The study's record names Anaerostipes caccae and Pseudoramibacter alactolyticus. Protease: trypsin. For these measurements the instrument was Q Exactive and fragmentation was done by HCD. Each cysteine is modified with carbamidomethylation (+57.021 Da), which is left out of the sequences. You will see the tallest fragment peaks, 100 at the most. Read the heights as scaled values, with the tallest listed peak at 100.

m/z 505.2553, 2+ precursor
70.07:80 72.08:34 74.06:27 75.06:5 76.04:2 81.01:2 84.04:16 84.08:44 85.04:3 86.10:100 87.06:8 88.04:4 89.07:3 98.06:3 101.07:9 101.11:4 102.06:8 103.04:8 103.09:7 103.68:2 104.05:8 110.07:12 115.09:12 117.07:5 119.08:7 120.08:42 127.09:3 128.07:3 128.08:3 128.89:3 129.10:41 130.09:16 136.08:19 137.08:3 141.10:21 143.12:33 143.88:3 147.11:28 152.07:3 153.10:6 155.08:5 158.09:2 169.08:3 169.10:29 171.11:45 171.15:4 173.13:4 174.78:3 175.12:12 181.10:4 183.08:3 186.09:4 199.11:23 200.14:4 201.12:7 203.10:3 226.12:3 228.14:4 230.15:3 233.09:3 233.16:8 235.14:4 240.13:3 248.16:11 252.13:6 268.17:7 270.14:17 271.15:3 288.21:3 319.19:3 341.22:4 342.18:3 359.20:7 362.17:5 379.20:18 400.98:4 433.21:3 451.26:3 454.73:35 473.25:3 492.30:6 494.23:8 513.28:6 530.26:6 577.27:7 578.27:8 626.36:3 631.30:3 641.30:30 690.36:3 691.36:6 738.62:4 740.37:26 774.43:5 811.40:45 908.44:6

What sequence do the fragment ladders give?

A neutral mass of 1008.496 Da follows from the precursor at m/z 505.2553 with charge 2+.

y series, C-terminal end first, starting from the mass of water plus a proton (19.018):
y1 147.11: +128.09 = K
y2 248.16: +101.05 = T
y3 379.20: +131.04 = M
y4 494.23: +115.03 = D
y5 641.30: +147.07 = F
y6 740.37: +99.07 = V
y7 811.40: +71.03 = A
Gap between the last y ion and the whole peptide (MH+): 198.10 = perhaps P + T (order unknown)

In the b series, reading runs from the N-terminus and begins at a proton (1.007):
b2 199.11: +198.10 = perhaps P + T (order unknown)
b3 270.14: +71.03 = A
b(n) 631.30: +361.16 = a gap (residues unknown)
The last b ion falls 360.19 short of MH+ minus water, which corresponds to a gap (residues unknown)

These singly charged ions give only part of the sequence: (198.10 Da)AVFDMTK.

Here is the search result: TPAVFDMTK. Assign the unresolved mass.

- TP: calculated 198.100, observed 198.10
The peptide's calculated mass is 1008.495 Da.

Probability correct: 99%
Peak annotations: 147.11 y1; 248.16 y2; 379.20 y3; 494.23 y4; 641.30 y5; 740.37 y6; 811.40 y7; 454.73 y8++; 199.11 b2; 270.14 b3; 631.30 b6; 129.10 y1-H2O; 130.09 y1-NH3; 230.15 y2-H2O; 362.17 y3-NH3; 181.10 b2-H2O; 252.13 b3-H2O; 74.06 a1; 171.11 a2; 141.10 PA-CO internal; 169.10 PA internal; 233.09 MT internal; 268.17 PAV internal; 433.21 AVFD internal; 530.26 PAVFD internal; 70.07 imm(P); 72.08 imm(V); 84.08 imm(K-NH3); 88.04 imm(D); 101.11 imm(K); 104.05 imm(M); 120.08 imm(F)